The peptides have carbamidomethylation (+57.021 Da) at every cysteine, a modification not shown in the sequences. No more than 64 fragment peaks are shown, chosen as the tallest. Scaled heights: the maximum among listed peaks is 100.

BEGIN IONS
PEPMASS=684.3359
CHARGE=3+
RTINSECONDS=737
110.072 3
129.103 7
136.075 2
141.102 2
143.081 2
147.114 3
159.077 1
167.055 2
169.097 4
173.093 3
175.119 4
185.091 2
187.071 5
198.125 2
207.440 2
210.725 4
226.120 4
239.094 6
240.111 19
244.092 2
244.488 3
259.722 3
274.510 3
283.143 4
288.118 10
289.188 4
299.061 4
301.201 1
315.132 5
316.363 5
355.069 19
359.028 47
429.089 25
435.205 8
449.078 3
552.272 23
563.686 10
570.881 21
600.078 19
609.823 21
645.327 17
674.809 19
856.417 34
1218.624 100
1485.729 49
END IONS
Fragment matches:
147.114,y1 +K
1218.624,y11
609.823,y11++
173.093,b2 +TA
288.118,b3 +D
129.103,y1-H2O
110.072,Imm-H
Putative IDs:
  TADASSSAAAPDAPRPGFHPK: 60%
  anything else: 40%
Measured neutral mass: 2049.986 Da

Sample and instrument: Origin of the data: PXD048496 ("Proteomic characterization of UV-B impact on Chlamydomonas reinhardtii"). The biological source of the sample is Chlamydomonas reinhardtii. Sample details: material: cells, membrane-enriched pellet; treatment: UV-B; time: 16 h; medium: High Salt Medium. Enzymatic digestion was performed using trypsin. Acquisition was done on Q Exactive HF.